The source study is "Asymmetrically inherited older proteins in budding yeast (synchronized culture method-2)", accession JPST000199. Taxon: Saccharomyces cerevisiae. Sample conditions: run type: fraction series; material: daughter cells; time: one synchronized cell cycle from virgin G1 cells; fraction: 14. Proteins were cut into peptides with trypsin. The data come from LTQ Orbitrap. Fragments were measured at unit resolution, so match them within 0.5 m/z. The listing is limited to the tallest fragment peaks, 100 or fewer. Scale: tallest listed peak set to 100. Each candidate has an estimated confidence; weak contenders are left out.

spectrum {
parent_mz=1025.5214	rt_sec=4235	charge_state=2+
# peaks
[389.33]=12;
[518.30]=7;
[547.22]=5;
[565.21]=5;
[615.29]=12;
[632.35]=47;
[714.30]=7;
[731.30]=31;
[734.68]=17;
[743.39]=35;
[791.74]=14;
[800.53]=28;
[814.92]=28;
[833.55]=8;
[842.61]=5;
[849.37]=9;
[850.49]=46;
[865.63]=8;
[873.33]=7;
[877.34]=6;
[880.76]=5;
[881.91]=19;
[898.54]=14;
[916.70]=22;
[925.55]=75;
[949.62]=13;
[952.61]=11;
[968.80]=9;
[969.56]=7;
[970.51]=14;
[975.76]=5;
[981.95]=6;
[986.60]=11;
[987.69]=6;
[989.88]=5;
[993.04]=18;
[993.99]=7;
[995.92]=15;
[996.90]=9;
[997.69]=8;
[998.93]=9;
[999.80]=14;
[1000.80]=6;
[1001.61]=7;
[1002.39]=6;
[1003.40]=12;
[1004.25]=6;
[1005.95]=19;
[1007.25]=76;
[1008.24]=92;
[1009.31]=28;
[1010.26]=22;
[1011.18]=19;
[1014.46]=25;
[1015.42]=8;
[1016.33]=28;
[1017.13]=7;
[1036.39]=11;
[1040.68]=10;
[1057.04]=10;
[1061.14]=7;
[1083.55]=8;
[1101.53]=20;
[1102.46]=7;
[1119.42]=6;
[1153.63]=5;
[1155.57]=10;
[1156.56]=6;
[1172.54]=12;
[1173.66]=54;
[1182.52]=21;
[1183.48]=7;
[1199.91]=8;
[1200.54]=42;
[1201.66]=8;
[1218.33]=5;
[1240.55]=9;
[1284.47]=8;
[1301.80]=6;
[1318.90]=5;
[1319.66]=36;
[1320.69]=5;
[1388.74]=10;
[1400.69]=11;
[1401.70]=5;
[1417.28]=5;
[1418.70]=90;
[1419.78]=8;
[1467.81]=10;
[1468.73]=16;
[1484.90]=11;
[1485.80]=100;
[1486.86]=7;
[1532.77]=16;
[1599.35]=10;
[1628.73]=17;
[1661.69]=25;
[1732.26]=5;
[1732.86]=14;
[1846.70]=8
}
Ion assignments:
mz,ion
850.49,y8
949.62,y9 +V
1173.66,y11 +HS
1301.80,y12 +Q
1388.74,y13 +S
1485.80,y14 +P
743.39,y14²⁺
800.53,y15²⁺ +N
881.91,y16²⁺ +Y
925.55,y17²⁺ +S
981.95,y18²⁺ +I
565.21,b5
877.34,b8 +PSQ
1014.46,b9 +H
1101.53,b10 +S
1200.54,b11 +V
833.55,y8-NH3
1467.81,y14-H2O
1468.73,y14-NH3
547.22,b5-H2O
731.30,b7-H2O
1083.55,b10-H2O
1182.52,b11-H2O
849.37,a8
1016.33,precursor-H2O²⁺
1015.42,b9 iso1
1102.46,b10 iso1
1201.66,b11 iso1
1486.86,y14 iso1
Candidate: SISYNPSQHSVLVNEANGK(+6) - 99%
PTMs: a heavy SILAC label on K19; Formula: C81[13C]6H138N26O31; Calculated mass: 2049.0223 Da; Error: +2.9 ppm; Explained intensity: 39%; Protein: Coatomer subunit alpha (COP1, P53622); Taxon: Saccharomyces cerevisiae